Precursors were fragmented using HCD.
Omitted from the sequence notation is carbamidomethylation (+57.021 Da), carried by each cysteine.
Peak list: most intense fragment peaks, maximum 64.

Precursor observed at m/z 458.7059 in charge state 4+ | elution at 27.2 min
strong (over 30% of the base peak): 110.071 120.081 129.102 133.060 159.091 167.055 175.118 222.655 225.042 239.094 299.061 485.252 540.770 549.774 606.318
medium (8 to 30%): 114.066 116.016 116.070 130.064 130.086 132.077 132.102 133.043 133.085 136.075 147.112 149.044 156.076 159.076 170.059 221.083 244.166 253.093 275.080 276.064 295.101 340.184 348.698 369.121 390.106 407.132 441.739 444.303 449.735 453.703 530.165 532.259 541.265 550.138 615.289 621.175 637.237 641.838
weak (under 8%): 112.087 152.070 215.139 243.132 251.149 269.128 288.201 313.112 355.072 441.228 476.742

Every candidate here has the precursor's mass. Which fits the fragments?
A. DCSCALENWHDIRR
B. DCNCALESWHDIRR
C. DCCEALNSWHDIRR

Option B. Counting the matched b and y ions gives 7 for A, 14 for B and 8 for C.

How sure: near certain
Identified fragments: 110.07 = imm. H; 112.09 = imm. R-NH3; 133.04 = imm. C(cam); 159.09 = imm. W; 175.12 = y(1); 215.14 = internal-LE-CO; 222.66 = y(3)²⁺; 243.13 = internal-LE; 253.09 = internal-HD; 275.08 = internal-CN; 276.06 = b(2); 340.18 = y(5)-NH3²⁺; 348.70 = y(5)²⁺; 390.11 = b(3); 441.74 = y(6)²⁺; 444.30 = y(3); 476.74 = y(7)-NH3²⁺; 485.25 = y(7)²⁺; 540.77 = y(8)-H2O²⁺; 541.27 = y(8)-NH3²⁺; 549.77 = y(8)²⁺; 550.14 = b(4); 606.32 = y(9)²⁺; 621.18 = b(5); 637.24 = b(10)²⁺; 641.84 = y(10)²⁺